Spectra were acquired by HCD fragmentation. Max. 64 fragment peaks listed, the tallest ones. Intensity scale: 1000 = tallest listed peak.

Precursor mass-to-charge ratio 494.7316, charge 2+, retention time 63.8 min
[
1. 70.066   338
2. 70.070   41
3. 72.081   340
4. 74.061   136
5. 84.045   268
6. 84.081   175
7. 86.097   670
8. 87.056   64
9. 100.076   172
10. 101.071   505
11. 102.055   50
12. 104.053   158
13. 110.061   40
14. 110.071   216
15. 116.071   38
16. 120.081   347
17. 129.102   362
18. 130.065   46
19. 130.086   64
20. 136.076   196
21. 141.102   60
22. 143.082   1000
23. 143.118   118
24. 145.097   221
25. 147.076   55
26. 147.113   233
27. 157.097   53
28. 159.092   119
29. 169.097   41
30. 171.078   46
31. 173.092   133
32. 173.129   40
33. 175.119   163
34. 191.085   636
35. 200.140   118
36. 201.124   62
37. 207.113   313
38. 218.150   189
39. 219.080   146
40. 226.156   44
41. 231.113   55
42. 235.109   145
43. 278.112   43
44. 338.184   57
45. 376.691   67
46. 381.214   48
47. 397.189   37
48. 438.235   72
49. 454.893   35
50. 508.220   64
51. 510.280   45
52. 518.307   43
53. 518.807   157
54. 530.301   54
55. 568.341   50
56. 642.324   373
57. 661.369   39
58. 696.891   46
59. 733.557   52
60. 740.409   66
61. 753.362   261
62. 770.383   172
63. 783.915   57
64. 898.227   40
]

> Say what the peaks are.
y1 +K = 147.113, y2 +A = 218.150, y3 +Y = 381.214, y4 +G = 438.235, y6 +FG = 642.324, y7 +Q = 770.383, b2 +SM = 219.080, y1-H2O = 129.102, y1-NH3 = 130.086, y2-H2O = 200.140, y2-NH3 = 201.124, y7-NH3 = 753.362, a2 = 191.085, GGY internal = 278.112, immonium Q-NH3 = 84.045, immonium K-NH3 = 84.081, immonium Q = 101.071, immonium M = 104.053, immonium F = 120.081, immonium Y = 136.076

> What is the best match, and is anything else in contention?
SMQFGGYAK [very strong]

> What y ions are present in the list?
y1, y2, y3, y4, y6 and y7.